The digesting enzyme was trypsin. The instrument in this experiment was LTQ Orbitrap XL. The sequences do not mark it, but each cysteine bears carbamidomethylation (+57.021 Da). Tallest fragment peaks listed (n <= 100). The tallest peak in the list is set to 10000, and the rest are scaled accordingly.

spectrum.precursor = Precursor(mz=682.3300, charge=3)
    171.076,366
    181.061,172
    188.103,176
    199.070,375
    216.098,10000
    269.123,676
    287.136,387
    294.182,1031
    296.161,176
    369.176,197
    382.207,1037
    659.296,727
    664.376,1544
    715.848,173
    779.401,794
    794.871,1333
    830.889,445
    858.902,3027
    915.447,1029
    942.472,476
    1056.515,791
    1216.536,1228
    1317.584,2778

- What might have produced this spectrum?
    TNIGAGTITCNYDGANKFK (0.99)

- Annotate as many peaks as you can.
  y2: 294.182
y6: 664.376
y7: 779.401
y8: 942.472
y9: 1056.515
y10: 1216.536
y11: 1317.584
y11^2: 659.296
y12^2: 715.848
y14^2: 794.871
y16^2: 858.902
y17^2: 915.447
b2: 216.098
b2-NH3: 199.070
b4-NH3: 369.176
a2: 188.103
int. GAGT: 287.136

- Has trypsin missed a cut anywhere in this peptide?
  The missed-cleavage count is 1, with no cut after K17.